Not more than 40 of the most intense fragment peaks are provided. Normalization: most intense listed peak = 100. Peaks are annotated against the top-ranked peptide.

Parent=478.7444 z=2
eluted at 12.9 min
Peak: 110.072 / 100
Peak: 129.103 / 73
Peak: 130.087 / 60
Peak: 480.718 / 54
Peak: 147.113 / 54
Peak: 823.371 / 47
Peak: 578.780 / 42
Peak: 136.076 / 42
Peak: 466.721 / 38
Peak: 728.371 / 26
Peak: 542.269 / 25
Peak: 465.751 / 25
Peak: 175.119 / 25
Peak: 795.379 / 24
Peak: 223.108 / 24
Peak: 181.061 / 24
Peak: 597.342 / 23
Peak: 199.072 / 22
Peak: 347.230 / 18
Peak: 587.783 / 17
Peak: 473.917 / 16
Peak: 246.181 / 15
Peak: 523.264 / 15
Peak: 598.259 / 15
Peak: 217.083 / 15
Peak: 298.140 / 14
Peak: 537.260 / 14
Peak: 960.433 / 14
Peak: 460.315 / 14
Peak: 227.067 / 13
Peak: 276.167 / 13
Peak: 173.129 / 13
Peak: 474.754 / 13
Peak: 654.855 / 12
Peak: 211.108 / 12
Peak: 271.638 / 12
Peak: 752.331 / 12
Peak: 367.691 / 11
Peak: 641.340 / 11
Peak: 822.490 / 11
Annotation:
* 175.119 = y1 +R
* 276.167 = y2 +T
* 542.269 = y4 +HE
* 271.638 = y4²⁺
* 641.340 = y5 +V
* 728.371 = y6 +S
* 211.108 = b2-H2O
* 298.140 = b3-H2O
* 110.072 = imm. H
Likeliest peptide: (+42.01)-SVSVHETR
Confidence: 0.99
PTMs: acetylation on the N-terminus; Elemental formula: C39H65N13O15; Matched intensity: 23%; Backbone bonds with an ion: 5 of 7; Taxon: Homo sapiens; Measured neutral mass: 955.474 Da; Order not shown by the fragments: S1-V2, H5-E6

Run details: In terms of species, the sample is from Homo sapiens. Sample conditions: strain: HEK293T; material: cells; treatment: bait: NME4. Proteolysis was carried out with trypsin. Fragmentation: HCD; instrument: Q Exactive HF.